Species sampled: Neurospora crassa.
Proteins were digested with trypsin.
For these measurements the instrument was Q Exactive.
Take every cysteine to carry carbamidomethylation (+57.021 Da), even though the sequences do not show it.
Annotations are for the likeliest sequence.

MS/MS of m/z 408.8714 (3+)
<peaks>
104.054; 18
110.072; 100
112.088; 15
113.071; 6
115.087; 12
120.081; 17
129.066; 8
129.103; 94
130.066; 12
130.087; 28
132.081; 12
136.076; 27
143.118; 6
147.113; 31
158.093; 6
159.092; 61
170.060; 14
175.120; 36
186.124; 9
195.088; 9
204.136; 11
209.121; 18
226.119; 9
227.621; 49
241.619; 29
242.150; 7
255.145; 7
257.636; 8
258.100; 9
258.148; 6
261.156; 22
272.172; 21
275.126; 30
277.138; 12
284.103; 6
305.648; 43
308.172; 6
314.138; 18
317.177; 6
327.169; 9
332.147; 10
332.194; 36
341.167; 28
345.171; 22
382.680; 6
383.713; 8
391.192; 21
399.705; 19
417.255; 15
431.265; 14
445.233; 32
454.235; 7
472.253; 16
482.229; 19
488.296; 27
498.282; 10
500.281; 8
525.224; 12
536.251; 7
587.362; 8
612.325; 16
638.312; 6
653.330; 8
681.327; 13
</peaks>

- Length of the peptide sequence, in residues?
  Length: 11 residues.

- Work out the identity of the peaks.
  147.11 y(1); 332.19 y(3); 536.25 y(5); 275.13 b(2); 332.15 b(3); 445.23 b(4); 129.10 y(1)-H2O; 130.09 y(1)-NH3; 258.15 y(2)-NH3; 472.25 y(5)-CH4SO; 314.14 b(3)-H2O; 308.17 int(HGI); 104.05 imm(M); 110.07 imm(H)

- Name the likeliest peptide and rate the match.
  HHGIMIGM(ox)GQK
Confidence: 0.90
Close rivals: HHGIM(ox)IGMGQK (prob. 0.05)
The site of the modification is ambiguous.